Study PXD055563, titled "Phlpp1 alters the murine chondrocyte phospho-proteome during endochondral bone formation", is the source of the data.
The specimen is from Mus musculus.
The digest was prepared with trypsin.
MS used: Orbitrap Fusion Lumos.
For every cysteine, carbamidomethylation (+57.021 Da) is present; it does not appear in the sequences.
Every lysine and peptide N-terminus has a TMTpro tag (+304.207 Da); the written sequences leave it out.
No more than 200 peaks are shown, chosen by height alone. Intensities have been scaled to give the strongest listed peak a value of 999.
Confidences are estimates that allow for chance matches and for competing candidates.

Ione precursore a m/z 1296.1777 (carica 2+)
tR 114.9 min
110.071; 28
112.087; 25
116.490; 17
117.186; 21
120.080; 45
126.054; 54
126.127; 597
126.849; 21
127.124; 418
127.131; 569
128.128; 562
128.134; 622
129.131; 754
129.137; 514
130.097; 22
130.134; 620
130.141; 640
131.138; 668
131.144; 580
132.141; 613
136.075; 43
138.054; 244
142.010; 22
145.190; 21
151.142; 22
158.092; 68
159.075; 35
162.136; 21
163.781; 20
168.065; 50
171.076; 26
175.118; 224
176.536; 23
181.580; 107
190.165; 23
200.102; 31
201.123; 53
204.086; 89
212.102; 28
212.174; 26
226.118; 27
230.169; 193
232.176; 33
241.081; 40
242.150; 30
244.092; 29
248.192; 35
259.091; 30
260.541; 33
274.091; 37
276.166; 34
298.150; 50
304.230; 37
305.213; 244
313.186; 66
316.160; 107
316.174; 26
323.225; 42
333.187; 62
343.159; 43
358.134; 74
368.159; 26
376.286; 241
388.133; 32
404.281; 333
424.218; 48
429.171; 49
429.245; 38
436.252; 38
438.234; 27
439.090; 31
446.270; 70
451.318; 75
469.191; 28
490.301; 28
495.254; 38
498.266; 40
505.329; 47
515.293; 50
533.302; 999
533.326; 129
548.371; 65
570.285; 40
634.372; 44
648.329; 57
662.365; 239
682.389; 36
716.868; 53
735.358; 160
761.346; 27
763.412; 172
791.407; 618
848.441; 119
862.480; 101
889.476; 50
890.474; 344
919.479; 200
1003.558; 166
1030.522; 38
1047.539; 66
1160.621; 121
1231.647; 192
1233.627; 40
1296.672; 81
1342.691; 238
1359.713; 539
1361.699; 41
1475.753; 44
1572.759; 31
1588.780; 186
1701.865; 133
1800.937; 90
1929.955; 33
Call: VEEEVINDQALQALSDSLGTR (confidence 99%)
PTMs: only the fixed ones; Formula: C103[13C]7H184N28[15N]2O41; Theoretical neutral mass: 2590.3411 Da; Bond coverage: 19 of 20; Protein: Calpastatin (Cast, P51125); Location: 361-381; Protein's organism: Mus musculus; Order not shown by the fragments: N7-D8
Labelled peaks:
| m/z | ion |
|---|---|
| 175.12 | y1 |
| 276.17 | y2 |
| 333.19 | y3 |
| 446.27 | y4 |
| 533.30 | y5 |
| 648.33 | y6 |
| 735.36 | y7 |
| 848.44 | y8 |
| 919.48 | y9 |
| 1047.54 | y10 |
| 1160.62 | y11 |
| 1231.65 | y12 |
| 1359.71 | y13 |
| 1588.78 | y15 |
| 1701.87 | y16 |
| 1800.94 | y17 |
| 404.28 | b1 |
| 533.33 | b2 |
| 662.37 | b3 |
| 791.41 | b4 |
| 890.47 | b5 |
| 1003.56 | b6 |
| 158.09 | y1-17 |
| 316.16 | y3-17 |
| 429.25 | y4-17 |
| 515.29 | y5-18 |
| 1030.52 | y10-17 |
| 376.29 | a1 |
| 505.33 | a2 |
| 634.37 | a3 |
| 763.41 | a4 |
| 862.48 | a5 |
| 159.08 | int(GT) |
| 200.10 | int(QA) |
| 201.12 | int(LS) |
| 241.08 | int(EE-18) |
| 242.15 | int(LQ) |
| 244.09 | int(DQ) |
| 259.09 | int(EE) |
| 313.19 | int(QAL) |
| 343.16 | int(IND) |
| 358.13 | int(NDQ) |
| 388.13 | int(EEE) |
| 429.17 | int(NDQA) |
| 112.09 | imm(R-17) |
| 305.21 | tag ion |
| 126.13 | reporter |
| 127.12 | reporter |
| 127.13 | reporter |
| 128.13 | reporter |
| 128.13 | reporter |
| 129.13 | reporter |
| 129.14 | reporter |
| 130.13 | reporter |
| 130.14 | reporter |
| 131.14 | reporter |
| 131.14 | reporter |
| 132.14 | reporter |